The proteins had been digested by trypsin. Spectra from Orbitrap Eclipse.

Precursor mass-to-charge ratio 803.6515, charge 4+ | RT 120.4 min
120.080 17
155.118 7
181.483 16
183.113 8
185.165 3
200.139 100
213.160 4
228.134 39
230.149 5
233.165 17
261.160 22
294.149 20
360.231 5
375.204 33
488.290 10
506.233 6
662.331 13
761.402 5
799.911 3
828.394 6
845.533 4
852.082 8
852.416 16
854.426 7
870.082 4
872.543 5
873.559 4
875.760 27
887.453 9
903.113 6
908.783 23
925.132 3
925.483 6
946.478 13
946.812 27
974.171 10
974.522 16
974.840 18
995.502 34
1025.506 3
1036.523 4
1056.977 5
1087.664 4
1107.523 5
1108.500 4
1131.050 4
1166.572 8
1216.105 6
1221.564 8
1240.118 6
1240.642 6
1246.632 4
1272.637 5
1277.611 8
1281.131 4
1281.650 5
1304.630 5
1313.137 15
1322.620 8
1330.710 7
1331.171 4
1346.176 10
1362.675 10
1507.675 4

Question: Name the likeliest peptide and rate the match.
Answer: NIFLVAATLRPETMFGQTNC[Carbamidomethyl]WVRPDM[Oxidation]K
Chance of being right: 0.99

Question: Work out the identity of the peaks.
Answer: 120.080 = immonium F, 185.165 = int. LV-CO, 200.139 = a2, 213.160 = int. LV, 228.134 = b2, 233.165 = int. IF-CO, 261.160 = int. IF, 294.149 = y2, 360.231 = int. FLV, 375.204 = b3, 488.290 = b4, 506.233 = y4, 662.331 = y5, 761.402 = y6, 828.394 = y20^3, 852.082 = y21^3, 852.416 = y21^3 iso1, 875.760 = y22^3, 908.783 = y23^3, 946.478 = y24^3, 946.812 = y24^3 iso1, 995.502 = y25^3, 1056.977 = y17^2, 1107.523 = y8, 1221.564 = y9, 1277.611 = y21^2, 1281.131 = y22-CH4SO^2, 1304.630 = y22-NH3^2, 1313.137 = y22^2, 1322.620 = y10, 1362.675 = y23^2, 1507.675 = y12

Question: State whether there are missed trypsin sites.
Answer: Zero.

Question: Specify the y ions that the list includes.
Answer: y2, y4, y5, y6, y8, y9, y10, y12, y17, y20, y21, y22, y23, y24 and y25.

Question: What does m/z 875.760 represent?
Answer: The peak at m/z 875.760 belongs to y22^3, i.e. the last 22 residues (AATLRPETMFGQTNCWVRPDMK), charge 3+.

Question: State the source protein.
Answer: Leucine--tRNA ligase, cytoplasmic (LARS1, Q9P2J5), residues 286 to 312.